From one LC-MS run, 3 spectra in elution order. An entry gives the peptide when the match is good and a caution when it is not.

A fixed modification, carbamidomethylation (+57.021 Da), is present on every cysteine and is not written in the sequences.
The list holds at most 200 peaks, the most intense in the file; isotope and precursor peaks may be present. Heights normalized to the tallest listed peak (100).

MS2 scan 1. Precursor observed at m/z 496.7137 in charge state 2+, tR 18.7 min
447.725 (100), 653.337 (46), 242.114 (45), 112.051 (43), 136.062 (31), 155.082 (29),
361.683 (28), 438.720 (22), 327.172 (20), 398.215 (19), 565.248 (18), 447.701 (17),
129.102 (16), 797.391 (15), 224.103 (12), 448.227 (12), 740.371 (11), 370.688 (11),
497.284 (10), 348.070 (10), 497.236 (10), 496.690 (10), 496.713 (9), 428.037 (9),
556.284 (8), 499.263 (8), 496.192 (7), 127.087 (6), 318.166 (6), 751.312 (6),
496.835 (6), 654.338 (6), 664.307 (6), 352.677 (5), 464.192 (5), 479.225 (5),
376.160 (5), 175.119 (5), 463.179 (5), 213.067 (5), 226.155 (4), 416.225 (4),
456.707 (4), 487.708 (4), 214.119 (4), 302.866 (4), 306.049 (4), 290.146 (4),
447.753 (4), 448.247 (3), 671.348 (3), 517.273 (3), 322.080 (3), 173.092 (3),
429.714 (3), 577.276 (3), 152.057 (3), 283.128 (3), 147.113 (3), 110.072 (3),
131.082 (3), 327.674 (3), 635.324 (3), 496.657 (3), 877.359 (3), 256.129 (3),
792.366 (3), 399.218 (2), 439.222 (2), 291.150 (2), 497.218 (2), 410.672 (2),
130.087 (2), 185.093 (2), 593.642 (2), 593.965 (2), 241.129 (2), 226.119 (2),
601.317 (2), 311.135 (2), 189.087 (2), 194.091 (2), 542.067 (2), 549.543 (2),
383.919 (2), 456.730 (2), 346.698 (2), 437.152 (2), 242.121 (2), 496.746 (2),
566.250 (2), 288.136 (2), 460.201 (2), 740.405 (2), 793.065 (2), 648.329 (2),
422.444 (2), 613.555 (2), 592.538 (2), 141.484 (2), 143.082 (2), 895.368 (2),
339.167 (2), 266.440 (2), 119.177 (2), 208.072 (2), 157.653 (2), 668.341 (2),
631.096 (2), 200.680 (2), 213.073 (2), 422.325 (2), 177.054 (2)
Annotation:
y1: 175.119
y4: 416.225
y7: 751.312
y7++: 376.160
y9: 895.368
b2: 155.082
b3: 242.114
b4: 339.167
y4-H2O: 398.215
y5-H3PO4: 499.263
y6-H3PO4: 556.284
y7-H3PO4: 653.337
y7-H3PO4++: 327.172
y8-H3PO4: 740.371
y8-H3PO4++: 370.688
y8-H2O++: 410.672
y9-H3PO4: 797.391
y9-H2O: 877.359
b3-H2O: 224.103
b6-H3PO4: 479.225
a2: 127.087
a3: 214.119
precursor-H3PO4++: 447.725
precursor-H2O++: 487.708
precursor++: 496.713
internal-SP: 185.093
y7-H3PO4++ isotope: 327.674
y4-H2O isotope: 399.218
precursor-H3PO4++ isotope: 448.227
precursor++ isotope: 497.218
y7-H3PO4 isotope: 654.338
Call: PGSPGT[+79.9663]PGSR
Confidence: 95%
Mass error: +0.4 ppm | Cleavage: one end was not made by the enzyme | Residues whose order the peaks leave open: G5-T6, P7-S9

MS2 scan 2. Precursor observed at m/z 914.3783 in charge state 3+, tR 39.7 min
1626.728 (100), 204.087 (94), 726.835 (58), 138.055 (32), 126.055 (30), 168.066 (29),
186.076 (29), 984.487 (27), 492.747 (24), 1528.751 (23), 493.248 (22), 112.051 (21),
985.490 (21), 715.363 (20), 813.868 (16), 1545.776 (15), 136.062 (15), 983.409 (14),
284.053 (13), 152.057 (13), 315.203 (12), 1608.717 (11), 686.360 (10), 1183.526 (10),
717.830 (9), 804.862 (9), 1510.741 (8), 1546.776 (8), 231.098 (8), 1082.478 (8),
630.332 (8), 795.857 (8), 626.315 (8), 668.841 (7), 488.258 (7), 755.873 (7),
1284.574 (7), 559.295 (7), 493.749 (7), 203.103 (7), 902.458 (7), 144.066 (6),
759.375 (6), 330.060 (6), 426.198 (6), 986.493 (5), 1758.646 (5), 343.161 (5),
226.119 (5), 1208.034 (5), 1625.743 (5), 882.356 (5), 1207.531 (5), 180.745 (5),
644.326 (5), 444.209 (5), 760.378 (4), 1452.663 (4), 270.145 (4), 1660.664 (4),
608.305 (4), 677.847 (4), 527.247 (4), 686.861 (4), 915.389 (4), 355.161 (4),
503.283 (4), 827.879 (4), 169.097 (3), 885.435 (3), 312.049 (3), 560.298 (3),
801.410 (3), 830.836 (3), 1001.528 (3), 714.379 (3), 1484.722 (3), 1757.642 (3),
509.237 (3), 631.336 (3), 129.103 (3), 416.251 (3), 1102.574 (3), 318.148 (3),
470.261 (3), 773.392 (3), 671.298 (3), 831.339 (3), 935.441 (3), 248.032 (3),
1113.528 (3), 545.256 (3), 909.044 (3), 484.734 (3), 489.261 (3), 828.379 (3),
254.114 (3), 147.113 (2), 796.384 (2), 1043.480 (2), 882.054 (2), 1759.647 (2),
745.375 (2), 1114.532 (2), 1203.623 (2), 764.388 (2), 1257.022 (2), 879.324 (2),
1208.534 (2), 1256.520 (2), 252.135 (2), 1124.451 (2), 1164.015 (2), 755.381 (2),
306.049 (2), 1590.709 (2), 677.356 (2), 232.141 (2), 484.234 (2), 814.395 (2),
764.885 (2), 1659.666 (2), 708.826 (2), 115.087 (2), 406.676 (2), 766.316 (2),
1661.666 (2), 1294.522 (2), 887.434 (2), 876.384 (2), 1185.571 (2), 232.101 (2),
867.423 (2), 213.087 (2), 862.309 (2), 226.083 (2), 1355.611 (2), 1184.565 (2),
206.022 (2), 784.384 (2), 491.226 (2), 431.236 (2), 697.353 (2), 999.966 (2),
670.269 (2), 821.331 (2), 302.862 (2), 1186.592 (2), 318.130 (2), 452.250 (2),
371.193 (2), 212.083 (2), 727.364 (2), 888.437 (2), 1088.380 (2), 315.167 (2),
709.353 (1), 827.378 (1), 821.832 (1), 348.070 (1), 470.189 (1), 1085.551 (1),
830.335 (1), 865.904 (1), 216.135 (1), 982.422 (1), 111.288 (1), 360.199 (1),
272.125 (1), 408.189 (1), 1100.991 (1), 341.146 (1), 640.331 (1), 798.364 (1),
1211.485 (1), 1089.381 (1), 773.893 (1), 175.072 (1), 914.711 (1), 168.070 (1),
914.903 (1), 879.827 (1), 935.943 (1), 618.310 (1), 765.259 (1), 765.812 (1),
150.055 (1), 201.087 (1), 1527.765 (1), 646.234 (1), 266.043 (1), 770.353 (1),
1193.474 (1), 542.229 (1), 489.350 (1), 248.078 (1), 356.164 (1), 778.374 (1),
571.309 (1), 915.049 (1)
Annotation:
y2: 232.141
y3: 360.199
y4: 431.236
y5: 488.258
y6: 559.295
y7: 630.332
y8: 759.375
y9: 887.434
y10: 984.487
y10++: 492.747
y11: 1113.528
y12: 1184.565
y16++: 827.378
b2: 231.098
b10: 1088.380
b16: 1757.642
b16++: 879.324
y10-NH3++: 484.234
y23-NH3++: 1164.015
b2-H2O: 213.087
b7-H3PO4: 646.234
b9-H3PO4: 862.309
b15-H3PO4++: 765.812
b16-H3PO4: 1659.666
b16-H3PO4++: 830.335
a2: 203.103
b2 isotope: 232.101
y5 isotope: 489.261
y10++ isotope: 493.248
y10++ 2nd isotope: 493.749
y6 isotope: 560.298
y7 isotope: 631.336
y8 isotope: 760.378
b15-H3PO4++ isotope: 766.316
b16++ isotope: 879.827
y9 isotope: 888.437
y10 isotope: 985.490
y10 2nd isotope: 986.493
b10 isotope: 1089.381
y11 isotope: 1114.532
y12 isotope: 1185.571
b16 isotope: 1758.646
b16 2nd isotope: 1759.647
Call: TES[+79.9663]GSDSESKPDQEAEPQEAAGAQGR
Confidence: 30%
Next best: TESGS[+79.9663]DSESKPDQEAEPQEAAGAQGR (25%); TESGSDSES[+79.9663]KPDQEAEPQEAAGAQGR (20%); TESGSDS[+79.9663]ESKPDQEAEPQEAAGAQGR (15%)
Too few site-determining ions to place the modification firmly.

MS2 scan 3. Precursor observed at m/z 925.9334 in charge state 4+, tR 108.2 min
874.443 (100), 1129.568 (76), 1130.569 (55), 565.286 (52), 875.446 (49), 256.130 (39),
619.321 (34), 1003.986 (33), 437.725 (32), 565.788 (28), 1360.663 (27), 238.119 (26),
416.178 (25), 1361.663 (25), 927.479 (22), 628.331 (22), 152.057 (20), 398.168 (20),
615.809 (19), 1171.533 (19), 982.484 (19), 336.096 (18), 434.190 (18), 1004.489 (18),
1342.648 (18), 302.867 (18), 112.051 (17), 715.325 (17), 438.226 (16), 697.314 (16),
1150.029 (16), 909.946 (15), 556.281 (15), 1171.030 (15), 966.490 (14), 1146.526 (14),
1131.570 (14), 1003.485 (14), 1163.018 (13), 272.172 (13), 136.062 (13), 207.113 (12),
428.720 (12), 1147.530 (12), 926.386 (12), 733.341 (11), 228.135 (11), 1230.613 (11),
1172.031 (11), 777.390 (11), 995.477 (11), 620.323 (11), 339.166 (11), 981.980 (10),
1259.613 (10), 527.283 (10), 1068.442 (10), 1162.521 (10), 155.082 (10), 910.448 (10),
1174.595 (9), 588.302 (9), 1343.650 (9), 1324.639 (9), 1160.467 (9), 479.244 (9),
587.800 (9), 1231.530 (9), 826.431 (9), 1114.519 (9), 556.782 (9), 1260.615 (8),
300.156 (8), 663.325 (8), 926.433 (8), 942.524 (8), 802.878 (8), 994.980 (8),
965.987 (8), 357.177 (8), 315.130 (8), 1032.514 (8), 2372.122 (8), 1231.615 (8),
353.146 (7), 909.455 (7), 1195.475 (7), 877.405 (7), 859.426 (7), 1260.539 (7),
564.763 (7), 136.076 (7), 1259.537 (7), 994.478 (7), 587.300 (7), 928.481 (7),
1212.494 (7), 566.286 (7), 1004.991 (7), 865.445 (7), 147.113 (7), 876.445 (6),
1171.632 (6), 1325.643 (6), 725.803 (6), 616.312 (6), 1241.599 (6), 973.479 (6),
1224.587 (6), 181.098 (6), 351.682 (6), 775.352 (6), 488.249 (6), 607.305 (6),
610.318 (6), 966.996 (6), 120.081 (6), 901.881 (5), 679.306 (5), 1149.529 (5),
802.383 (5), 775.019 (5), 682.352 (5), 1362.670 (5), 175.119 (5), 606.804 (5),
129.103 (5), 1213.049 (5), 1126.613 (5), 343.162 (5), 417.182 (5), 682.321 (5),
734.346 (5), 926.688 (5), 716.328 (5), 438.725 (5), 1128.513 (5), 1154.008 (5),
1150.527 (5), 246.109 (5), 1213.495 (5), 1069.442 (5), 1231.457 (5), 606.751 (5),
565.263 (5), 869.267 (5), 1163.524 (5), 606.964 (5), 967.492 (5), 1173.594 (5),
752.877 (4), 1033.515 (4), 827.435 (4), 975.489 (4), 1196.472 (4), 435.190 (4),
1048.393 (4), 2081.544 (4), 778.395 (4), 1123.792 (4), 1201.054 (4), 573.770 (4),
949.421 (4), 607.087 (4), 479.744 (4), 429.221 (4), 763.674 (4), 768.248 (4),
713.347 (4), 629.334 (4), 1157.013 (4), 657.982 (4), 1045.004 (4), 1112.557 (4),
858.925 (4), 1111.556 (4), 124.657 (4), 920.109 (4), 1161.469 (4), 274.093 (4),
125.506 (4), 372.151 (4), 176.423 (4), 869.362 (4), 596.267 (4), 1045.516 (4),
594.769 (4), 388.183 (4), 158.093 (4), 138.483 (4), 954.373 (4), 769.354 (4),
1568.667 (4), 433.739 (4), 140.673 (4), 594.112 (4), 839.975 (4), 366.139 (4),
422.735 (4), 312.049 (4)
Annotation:
y1: 175.119
y2: 272.172
y5: 619.321
y7: 777.390
y8: 874.443
y8++: 437.725
y9: 975.489
y9++: 488.249
y10: 1032.514
y11: 1129.568
y11++: 565.286
y12: 1230.613
y12++: 615.809
b3: 246.109
b5: 434.190
b8: 733.341
b13: 1146.526
b14: 1259.613
b15: 1360.663
y1-NH3: 158.093
y6-H2O++: 351.682
y8-H2O++: 428.720
y9-H2O++: 479.244
y11-H2O: 1111.556
y11-H2O++: 556.281
y12-H2O++: 606.804
y19-NH3++: 994.478
b4-H2O: 315.130
b5-H2O: 416.178
b8-H2O: 715.325
b13-H2O: 1128.513
b14-H2O: 1241.599
b15-H2O: 1342.648
b25-H3PO4: 2372.122
a14: 1231.615
internal-PG: 155.082
internal-TPG-H2O: 238.119
internal-TPG: 256.130
internal-TPT: 300.156
internal-PGT[+79.9663]: 336.096
internal-TPGS: 343.162
internal-TTPG: 357.177
internal-PSYS: 435.190
internal-PGSTAI: 527.283
immonium Y: 136.076
b5-H2O isotope: 417.182
y8-H2O++ isotope: 429.221
y8++ isotope: 438.226
y8++ 2nd isotope: 438.725
y9-H2O++ isotope: 479.744
y11-H2O++ isotope: 556.782
y11++ isotope: 565.788
y11++ 2nd isotope: 566.286
y12-H2O++ isotope: 607.305
y12++ isotope: 616.312
y5 isotope: 620.323
b8-H2O isotope: 716.328
b8 isotope: 734.346
y7 isotope: 778.395
y8 isotope: 875.446
y8 2nd isotope: 876.445
y19-NH3++ isotope: 994.980
y19-NH3++ 2nd isotope: 995.477
y10 isotope: 1033.515
y11-H2O isotope: 1112.557
y11 isotope: 1130.569
y11 2nd isotope: 1131.570
b13 isotope: 1147.530
b14 isotope: 1260.615
b15-H2O isotope: 1343.650
b15 isotope: 1361.663
b15 2nd isotope: 1362.670
Call: SGTSTPTTPGSTAITPGT[+79.9663]PPSYSSRTPGTPGTPSYPR via the M+1 peak
Confidence: 50%
Next best: SGTSTPTTPGSTAITPGTPPS[+79.9663]YSSRTPGTPGTPSYPR via the M+1 peak (20%); SGTSTPTTPGSTAITPGTPPSYS[+79.9663]SRTPGTPGTPSYPR via the M+1 peak (10%); SGTSTPTTPGSTAITPGTPPSYSS[+79.9663]RTPGTPGTPSYPR via the M+1 peak (5%)
Too few site-determining ions to place the modification firmly.

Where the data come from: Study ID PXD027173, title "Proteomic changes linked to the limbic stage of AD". The material is from Homo sapiens. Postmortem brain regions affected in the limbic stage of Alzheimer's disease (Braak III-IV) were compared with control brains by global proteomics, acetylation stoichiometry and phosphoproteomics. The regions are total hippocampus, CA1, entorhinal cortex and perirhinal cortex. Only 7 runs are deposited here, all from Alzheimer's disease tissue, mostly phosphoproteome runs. Recorded for this sample: material: brain tissue, entorhinal cortex; clinical group: Alzheimer's disease (Braak stage III-IV); extract: Fe(III)-IMAC phosphopeptide enrichment. Peptides were produced with trypsin as the protease. Instrument: Q Exactive HF (fragmentation by HCD).